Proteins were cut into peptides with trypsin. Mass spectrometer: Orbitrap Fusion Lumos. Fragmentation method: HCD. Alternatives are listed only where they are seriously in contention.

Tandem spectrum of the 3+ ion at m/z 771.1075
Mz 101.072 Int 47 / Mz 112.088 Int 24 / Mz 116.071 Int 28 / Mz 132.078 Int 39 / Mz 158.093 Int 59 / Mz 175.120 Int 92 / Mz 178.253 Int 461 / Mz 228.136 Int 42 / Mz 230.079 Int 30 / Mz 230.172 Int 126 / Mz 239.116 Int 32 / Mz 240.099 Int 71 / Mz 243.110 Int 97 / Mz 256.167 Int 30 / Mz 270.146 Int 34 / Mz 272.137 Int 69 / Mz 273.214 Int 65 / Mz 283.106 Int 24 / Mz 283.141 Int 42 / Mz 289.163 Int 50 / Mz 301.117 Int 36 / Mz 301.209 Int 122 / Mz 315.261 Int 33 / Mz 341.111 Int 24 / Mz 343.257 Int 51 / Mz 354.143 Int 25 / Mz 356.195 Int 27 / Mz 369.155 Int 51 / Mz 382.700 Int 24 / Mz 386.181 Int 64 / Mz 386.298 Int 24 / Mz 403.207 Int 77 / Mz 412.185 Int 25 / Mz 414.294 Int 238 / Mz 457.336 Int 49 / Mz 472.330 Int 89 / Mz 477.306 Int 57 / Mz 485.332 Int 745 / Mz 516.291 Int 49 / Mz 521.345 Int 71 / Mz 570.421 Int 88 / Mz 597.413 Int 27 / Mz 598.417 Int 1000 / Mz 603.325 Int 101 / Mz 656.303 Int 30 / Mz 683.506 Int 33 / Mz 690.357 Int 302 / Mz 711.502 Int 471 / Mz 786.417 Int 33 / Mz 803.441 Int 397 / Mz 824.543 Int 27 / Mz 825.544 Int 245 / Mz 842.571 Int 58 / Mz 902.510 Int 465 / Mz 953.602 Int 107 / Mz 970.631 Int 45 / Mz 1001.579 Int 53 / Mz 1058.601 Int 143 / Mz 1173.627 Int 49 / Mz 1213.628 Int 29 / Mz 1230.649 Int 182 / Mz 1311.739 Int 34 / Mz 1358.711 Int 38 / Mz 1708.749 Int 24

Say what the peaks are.
101.07: immonium Q; 112.09: immonium R-NH3; 158.09: y1-NH3; 175.12: y1; 228.14: int(LN); 230.08: int(GDG); 230.17: tag ion; 243.11: int(NQ); 256.17: int(GVV); 272.14: y2-NH3; 273.21: a1; 289.16: y2; 301.12: int(QGD); 301.21: b1; 356.20: int(LNQ); 386.18: y3-NH3; 386.30: a2; 403.21: y3; 414.29: b2; 457.34: a3; 485.33: b3; 516.29: y4; 570.42: a4; 598.42: b4; 603.33: y5; 683.51: a5; 690.36: y6; 711.50: b5; 786.42: y7-NH3; 803.44: y7; 825.54: b6; 902.51: y8; 953.60: b7; 1001.58: y9; 1058.60: y10; 1173.63: y11; 1213.63: y12-NH3; 1230.65: y12; 1358.71: y13

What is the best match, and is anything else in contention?
(tmt)-ALALLNQQGDGVVLSSINNR (0.99)

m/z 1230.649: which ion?
m/z 1230.649 = y12; the last 12 residues (GDGVVLSSINNR), charge 1+.